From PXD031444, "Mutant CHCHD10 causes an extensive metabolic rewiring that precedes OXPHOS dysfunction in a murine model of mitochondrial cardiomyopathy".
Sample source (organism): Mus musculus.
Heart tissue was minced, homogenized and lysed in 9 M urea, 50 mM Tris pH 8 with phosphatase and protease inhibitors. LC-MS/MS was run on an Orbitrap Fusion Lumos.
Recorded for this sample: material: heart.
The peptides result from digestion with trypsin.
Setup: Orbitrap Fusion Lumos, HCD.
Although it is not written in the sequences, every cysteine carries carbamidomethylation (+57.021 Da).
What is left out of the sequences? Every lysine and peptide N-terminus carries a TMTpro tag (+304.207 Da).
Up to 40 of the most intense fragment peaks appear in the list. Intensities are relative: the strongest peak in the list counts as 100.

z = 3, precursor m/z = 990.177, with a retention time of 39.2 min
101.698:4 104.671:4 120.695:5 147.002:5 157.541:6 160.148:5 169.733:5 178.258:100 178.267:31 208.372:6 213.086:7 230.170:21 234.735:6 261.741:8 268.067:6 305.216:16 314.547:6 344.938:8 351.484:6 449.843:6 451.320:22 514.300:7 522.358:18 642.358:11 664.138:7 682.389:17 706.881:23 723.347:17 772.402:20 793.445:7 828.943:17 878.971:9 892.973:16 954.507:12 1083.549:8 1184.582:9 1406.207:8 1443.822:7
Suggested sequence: SSEDKQEMLQTEGSQCAK (99%)
Monoisotopic mass: 2967.5099 Da | Source protein: V-type proton ATPase subunit H (Atp6v1h, Q8BVE3) | Protein's organism: Mus musculus | Residues the ladder does not order: S1-D4, K5-Q6, G13-Q15
Matched peaks: 706.881 [b7 2+] | 451.320 [y1] | 772.402 [b8 2+] | 522.358 [y2] | 682.389 [y3] | 723.347 [b4] | 828.943 [b9 2+] | 305.216 [whole tag] | 892.973 [b10 2+] | 954.507 [y6] | 642.358 [b6 2+] | 1184.582 [y8] | 1083.549 [y7]